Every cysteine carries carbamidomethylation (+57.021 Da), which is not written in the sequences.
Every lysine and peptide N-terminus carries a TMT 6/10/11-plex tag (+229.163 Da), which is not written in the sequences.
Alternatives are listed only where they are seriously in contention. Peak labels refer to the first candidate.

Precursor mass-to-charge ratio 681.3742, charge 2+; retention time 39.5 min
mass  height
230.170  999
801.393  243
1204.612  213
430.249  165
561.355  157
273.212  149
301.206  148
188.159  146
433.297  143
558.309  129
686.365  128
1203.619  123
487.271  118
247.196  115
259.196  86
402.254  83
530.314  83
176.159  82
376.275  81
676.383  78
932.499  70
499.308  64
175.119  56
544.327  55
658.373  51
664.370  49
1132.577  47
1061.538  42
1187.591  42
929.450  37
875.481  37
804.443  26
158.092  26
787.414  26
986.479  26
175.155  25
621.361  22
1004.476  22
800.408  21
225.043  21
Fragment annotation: {"y(1) +K": 376.275, "y(2) +G": 433.297, "y(3) +Q": 561.355, "y(4) +N(deam)": 676.383, "y(5) +Q": 804.443, "y(6) +A": 875.481, "y(7) +G": 932.499, "y(8) +E": 1061.538, "b(1) +A": 301.206, "b(2) +E": 430.249, "b(3) +G": 487.271, "b(4) +A": 558.309, "b(5) +Q": 686.365, "b(6) +N(deam)": 801.393, "b(7) +Q": 929.450, "b(8) +G": 986.479, "y(3)-NH3": 544.327, "y(4)-H2O": 658.373, "y(5)-NH3": 787.414, "a(1)": 273.212, "a(2)": 402.254, "a(4)": 530.314, "whole tag": 230.170}
ID: AEGAQN(deam)QGK [secure]
Modifications: deamidation on N6
Chemical formula: C51[13C]8H98N14[15N]2O20
Monoisotopic mass: 1360.7352 Da
Backbone bonds with an ion: 8 of 8
Observed mass: 1360.734 Da
Stretches of unproven order: none

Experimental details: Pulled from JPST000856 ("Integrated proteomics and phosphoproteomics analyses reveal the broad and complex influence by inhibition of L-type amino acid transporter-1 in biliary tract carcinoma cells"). In terms of species, the sample is from Homo sapiens. Experimental condition: strain: KKU-213; material: biliary tract cancer cells; extract: whole proteome. Protease used: trypsin. Mass spectrometer used: Q Exactive.